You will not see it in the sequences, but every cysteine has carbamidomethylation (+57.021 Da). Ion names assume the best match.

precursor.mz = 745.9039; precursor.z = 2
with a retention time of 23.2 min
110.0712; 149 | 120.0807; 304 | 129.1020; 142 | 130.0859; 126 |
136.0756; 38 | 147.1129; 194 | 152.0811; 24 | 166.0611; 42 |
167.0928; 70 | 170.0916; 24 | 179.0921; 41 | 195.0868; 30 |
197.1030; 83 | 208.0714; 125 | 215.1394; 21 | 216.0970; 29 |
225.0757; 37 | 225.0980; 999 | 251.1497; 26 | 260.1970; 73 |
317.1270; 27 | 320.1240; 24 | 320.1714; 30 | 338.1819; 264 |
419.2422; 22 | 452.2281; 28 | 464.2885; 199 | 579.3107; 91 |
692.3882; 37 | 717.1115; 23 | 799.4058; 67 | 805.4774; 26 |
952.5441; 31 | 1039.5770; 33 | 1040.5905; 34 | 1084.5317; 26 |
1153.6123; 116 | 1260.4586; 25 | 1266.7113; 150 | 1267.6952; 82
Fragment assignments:
110.0712: Imm-H
120.0807: Imm-F
129.1020: y1-18
130.0859: y1-17
147.1129: y1
197.1030: a2
225.0980: b2
251.1497: int HL
260.1970: y2
320.1240: int DGF
320.1714: b3-18
338.1819: b3
452.2281: b4
464.2885: y4
579.3107: y5
692.3882: y6
799.4058: b7
805.4774: y7
952.5441: y8
1039.5770: y9
1084.5317: b10
1153.6123: y10
1266.7113: y11
Likeliest peptide: SHLNSFLIDGFIK 99%
Mods: none | Formula: C70H107N17O19 | Mass error: +0.2 ppm | Intensity explained: 82% | Bonds covered: 11 of 12 | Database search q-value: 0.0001 | Protein match: Flagellar protein FliL (fliL, A0AB37V1A8) | Protein's organism: Helicobacter pylori | Residues the ladder does not order: S1-H2

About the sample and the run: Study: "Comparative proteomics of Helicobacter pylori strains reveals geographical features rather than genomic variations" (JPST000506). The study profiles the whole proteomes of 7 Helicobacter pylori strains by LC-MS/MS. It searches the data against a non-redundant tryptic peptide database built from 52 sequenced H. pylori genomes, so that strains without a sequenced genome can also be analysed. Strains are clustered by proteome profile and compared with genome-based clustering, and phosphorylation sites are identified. Proteins were proteolysed with trypsin.